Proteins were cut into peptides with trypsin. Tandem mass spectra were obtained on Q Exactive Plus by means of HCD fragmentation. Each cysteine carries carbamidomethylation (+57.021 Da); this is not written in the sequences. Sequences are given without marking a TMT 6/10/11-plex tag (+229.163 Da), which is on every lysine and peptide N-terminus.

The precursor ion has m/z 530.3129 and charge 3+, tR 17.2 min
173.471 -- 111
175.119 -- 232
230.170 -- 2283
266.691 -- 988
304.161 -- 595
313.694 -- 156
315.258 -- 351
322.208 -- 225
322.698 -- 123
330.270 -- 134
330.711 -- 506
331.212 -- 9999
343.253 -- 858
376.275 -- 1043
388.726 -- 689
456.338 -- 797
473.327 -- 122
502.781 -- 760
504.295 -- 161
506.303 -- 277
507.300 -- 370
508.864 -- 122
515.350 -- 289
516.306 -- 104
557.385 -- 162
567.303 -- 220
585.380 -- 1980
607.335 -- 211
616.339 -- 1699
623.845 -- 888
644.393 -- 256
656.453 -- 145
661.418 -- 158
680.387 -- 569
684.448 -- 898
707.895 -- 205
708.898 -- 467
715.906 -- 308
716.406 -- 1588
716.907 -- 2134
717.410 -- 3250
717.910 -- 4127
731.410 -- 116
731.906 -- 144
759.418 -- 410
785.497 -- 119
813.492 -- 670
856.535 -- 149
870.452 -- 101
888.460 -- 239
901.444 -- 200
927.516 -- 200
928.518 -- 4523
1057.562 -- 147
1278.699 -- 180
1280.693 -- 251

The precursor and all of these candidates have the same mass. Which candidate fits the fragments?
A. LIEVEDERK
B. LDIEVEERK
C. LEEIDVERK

A.

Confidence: confident, 99%
Peaks accounted for: [(331.212, "y(3)++"), (928.518, "b(6)"), (230.170, "whole tag"), (585.380, "b(3)"), (376.275, "y(1)"), (266.691, "y(2)++"), (684.448, "b(4)"), (623.845, "y(8)++"), (343.253, "b(1)"), (456.338, "b(2)"), (502.781, "y(6)++"), (388.726, "y(4)++"), (813.492, "b(5)"), (759.418, "y(4)-NH3"), (315.258, "a(1)"), (515.350, "y(2)-NH3"), (644.393, "y(3)-NH3"), (888.460, "y(5)-NH3"), (322.208, "y(3)-H2O++"), (567.303, "y(7)++"), (607.335, "b(8)++"), (557.385, "a(3)"), (661.418, "y(3)"), (1057.562, "b(7)"), (656.453, "a(4)"), (322.698, "y(3)-NH3++"), (785.497, "a(5)")]